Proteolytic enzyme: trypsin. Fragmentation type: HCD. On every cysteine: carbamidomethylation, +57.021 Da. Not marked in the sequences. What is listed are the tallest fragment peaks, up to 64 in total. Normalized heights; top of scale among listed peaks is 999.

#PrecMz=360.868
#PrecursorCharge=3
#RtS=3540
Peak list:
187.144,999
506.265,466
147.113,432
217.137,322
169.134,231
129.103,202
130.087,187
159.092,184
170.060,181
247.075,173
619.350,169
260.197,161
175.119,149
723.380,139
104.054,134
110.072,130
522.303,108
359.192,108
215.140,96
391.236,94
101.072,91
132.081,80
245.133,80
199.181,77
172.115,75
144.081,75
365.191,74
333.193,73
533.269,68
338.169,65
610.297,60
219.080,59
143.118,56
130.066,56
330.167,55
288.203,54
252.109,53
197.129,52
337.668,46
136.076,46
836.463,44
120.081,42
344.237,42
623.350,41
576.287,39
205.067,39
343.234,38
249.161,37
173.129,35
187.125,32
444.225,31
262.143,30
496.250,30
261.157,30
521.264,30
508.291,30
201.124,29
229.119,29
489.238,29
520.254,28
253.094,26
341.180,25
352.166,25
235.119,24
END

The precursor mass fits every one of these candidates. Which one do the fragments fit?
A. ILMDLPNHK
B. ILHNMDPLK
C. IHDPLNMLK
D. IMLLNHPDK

Select D (IMLLNHPDK).

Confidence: 0.99
Peak assignments: y1 at 147.113 | a2 at 217.137 | y1-H2O at 129.103 | y1-NH3 at 130.087 | y6 at 723.380 | immonium M at 104.054 | immonium H at 110.072 | y3 at 359.192 | b2 at 245.133 | y5 at 610.297 | y7 at 836.463 | y2 at 262.143 | y4 at 496.250 | y3-H2O at 341.180